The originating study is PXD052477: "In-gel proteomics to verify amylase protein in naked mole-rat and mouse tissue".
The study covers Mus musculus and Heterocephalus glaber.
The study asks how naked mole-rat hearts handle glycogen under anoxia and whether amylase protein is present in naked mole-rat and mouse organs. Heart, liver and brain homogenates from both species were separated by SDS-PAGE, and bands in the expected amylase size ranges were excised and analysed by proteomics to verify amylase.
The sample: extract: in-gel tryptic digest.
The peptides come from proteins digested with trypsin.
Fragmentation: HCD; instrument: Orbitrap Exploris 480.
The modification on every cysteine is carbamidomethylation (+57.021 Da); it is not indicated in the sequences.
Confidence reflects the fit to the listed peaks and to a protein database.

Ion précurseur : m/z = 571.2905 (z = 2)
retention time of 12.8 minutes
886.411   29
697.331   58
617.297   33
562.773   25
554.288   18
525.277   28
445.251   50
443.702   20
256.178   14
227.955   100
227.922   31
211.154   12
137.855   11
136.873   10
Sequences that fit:
* RVPGDGDVGGGR (good)
Mods: none; Molecular formula: C45H76N18O17; Explained intensity: 58%; Cleavages seen: 3 of 11; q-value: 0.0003; Observed mass: 1140.566 Da
Assigned peaks: 697.331 b7, 445.251 y5, 617.297 y7, 886.411 y10, 525.277 b5, 562.773 p-NH3++, 443.702 y10++, 256.178 b2